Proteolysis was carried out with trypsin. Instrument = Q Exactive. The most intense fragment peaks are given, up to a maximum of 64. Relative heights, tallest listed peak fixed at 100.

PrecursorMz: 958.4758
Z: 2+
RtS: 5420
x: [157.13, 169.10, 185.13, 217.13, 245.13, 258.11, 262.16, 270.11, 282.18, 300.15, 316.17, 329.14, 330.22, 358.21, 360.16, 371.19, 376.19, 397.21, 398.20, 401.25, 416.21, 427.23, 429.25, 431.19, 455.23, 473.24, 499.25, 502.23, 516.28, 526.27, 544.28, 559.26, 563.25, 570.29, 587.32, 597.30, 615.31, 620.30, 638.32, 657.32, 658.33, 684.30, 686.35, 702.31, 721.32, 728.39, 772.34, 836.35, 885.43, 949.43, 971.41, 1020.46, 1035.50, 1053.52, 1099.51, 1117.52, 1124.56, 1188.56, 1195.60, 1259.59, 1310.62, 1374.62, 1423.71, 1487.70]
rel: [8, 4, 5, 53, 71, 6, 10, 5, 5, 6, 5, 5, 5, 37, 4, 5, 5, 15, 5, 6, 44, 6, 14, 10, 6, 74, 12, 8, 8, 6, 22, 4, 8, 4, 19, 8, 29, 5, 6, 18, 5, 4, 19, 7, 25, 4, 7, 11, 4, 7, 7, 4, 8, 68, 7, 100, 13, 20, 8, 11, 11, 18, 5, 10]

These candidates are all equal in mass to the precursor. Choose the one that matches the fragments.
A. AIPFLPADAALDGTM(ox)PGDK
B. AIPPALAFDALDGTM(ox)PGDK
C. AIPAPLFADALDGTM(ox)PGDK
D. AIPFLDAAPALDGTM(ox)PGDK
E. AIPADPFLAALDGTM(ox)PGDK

Choose D, AIPFLDAAPALDGTM(ox)PGDK. Matching the b and y ions to the spectrum gives 11 for A, 8 for B, 8 for C, 16 for D and 8 for E.

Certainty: 0.99
Annotation:
ion	m/z
y4+	416.21
y5+	563.25
y7+	721.32
y8+	836.35
y9+	949.43
y10+	1020.46
y11+	1117.52
y11++	559.26
y12+	1188.56
y13+	1259.59
y14+	1374.62
y15+	1487.70
b2+	185.13
b3+	282.18
b4+	429.25
b7+	728.39
y4-H2O+	398.20
y5-CH4SO+	499.25
y7-CH4SO+	657.32
y8-CH4SO+	772.34
y9-CH4SO+	885.43
y10-NH3++	502.23
y11-CH4SO+	1053.52
y11-H2O+	1099.51
y12-CH4SO+	1124.56
y13-CH4SO+	1195.60
y14-CH4SO+	1310.62
y15-CH4SO+	1423.71
a2+	157.13
a4+	401.25
DAA internal	258.11
PGD internal	270.11
LDA internal	300.15
IPF internal	358.21
LDAA internal	371.19
FLD internal	376.19
PALD internal	397.21
PFLD internal	473.24
PFLDA internal	544.28
PFLDAA internal	615.31